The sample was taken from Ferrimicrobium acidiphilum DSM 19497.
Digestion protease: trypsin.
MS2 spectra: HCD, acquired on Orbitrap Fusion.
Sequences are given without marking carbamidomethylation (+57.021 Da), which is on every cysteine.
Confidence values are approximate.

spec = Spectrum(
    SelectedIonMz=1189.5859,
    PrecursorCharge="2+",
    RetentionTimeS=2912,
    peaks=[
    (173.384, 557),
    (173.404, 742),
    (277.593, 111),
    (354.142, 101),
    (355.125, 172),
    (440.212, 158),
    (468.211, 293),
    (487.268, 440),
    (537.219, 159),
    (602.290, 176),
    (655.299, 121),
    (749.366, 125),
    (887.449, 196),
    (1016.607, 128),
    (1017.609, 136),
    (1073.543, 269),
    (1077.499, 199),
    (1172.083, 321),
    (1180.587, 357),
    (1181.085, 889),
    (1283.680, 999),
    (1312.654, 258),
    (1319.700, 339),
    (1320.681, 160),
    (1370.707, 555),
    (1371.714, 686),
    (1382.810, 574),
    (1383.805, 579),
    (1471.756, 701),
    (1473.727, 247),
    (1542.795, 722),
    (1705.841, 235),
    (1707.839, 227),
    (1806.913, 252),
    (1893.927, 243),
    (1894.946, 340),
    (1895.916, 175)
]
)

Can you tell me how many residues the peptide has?
Residue count: 22.

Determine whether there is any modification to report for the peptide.
None.

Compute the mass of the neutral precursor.
2377.157 Da = 2 × (m/z − 1.00728).

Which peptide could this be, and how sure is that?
{"QAGDLSTYATSPIWSVVDGPWK": "99%"}

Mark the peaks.
b4-H2O at 354.142; b4-NH3 at 355.125; b5-NH3 at 468.211; y4 at 487.268; y5 at 602.290; b7-H2O at 655.299; y8 at 887.449; y9 at 1073.543; b11-H2O at 1077.499; precursor-H2O++ at 1180.587; precursor-NH3++ at 1181.085; y11 at 1283.680; y12 at 1370.707; y12 isotope at 1371.714; y13 at 1471.756; b14-H2O at 1473.727; y14 at 1542.795; y15 at 1705.841; y16 at 1806.913; y17 at 1893.927; y17 isotope at 1894.946

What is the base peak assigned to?
The m/z 1283.680 peak is y11, meaning the last 11 residues (PIWSVVDGPWK), charge 1+.

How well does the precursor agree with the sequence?
Calculated m/z 1189.5868 implies an error of -0.7 ppm.

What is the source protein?
Periplasmic oligopeptide-binding protein (oppA, A0A0D8FXN5), residues 247 to 268.

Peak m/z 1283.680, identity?
For m/z 1283.680, the assignment is y11: the last 11 residues (PIWSVVDGPWK), charge 1+.